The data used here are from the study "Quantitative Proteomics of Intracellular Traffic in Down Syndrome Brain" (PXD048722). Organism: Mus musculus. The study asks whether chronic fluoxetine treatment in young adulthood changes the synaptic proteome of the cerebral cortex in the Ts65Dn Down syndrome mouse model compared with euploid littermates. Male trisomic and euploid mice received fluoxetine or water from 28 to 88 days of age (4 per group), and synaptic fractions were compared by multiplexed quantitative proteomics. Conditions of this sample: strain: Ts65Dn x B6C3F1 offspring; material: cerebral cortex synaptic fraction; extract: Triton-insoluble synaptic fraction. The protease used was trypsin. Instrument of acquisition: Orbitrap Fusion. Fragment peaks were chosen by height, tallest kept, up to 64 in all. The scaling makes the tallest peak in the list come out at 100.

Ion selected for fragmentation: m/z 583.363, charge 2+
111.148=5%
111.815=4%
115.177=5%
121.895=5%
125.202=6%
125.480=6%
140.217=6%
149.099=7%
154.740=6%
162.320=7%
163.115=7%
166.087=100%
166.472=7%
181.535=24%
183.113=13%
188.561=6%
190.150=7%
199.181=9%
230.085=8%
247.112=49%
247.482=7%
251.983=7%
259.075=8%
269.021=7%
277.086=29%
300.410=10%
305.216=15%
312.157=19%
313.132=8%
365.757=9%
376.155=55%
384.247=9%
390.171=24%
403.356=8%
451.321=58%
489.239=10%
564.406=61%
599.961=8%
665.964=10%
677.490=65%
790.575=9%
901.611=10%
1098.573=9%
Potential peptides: {"VM(ox)ELLLK(tmtpro)": "98%"}
Mods: oxidation on M2 and a TMTpro tag on K7 | Calculated monoisotopic mass: 1164.7113 Da | Matched intensity: 57% | Bond coverage: 5 of 6
Peak identities: 677.490 [y3], 564.406 [y2], 451.321 [y1], 376.155 [b3], 247.112 [b2], 277.086 [int M(ox)E], 390.171 [int M(ox)EL], 312.157 [b3-CH4SO], 305.216 [tag ion], 183.113 [b2-CH4SO], 901.611 [y5-H2O], 489.239 [b4], 790.575 [y4], 259.075 [int M(ox)E-H2O]